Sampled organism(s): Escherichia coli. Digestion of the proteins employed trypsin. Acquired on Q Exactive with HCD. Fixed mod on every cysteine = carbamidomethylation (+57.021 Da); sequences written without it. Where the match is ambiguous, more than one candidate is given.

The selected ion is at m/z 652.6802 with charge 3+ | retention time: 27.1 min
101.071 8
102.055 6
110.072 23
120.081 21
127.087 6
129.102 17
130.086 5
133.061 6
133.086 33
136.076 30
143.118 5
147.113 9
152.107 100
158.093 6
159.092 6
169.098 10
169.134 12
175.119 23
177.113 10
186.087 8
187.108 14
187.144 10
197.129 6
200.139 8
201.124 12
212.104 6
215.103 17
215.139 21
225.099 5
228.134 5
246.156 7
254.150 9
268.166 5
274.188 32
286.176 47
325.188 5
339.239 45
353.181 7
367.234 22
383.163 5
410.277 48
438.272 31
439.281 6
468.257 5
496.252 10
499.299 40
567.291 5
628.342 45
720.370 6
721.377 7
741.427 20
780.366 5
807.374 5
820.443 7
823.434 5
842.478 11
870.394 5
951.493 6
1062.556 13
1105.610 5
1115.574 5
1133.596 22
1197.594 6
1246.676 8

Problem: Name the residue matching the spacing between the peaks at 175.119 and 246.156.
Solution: The spacing of 71.037 matches alanine (A), whose residue mass is 71.037.

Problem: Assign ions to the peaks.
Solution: y5 628.342; y4 499.299; Imm-Y 136.076; y1 175.119; Imm-H 110.072; y10 1133.596; y6 741.427; b2 215.103; a2 187.108; y9 1062.556; y7 842.478; y11 1246.676; y2 246.156; b10 951.493; b14-18^2 720.370; b12-18 1197.594; y1-17 158.093; Imm-E 102.055; internal GK[Crotonyl]A 325.188; y10-18 1115.574; b8 823.434

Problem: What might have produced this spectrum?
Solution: VDIGTSHIAGYTLEGK[Crotonyl]AR
Probability correct: 99%

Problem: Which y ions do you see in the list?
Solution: y1, y2, y4, y5, y6, y7, y9, y10 and y11.

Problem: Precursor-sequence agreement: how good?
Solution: Taking 652.6777 as the calculated m/z, the error equals +3.8 ppm.

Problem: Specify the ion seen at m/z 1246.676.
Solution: At m/z 1246.676: y11, corresponding to the last 11 residues (IAGYTLEGKAR), charge 1+.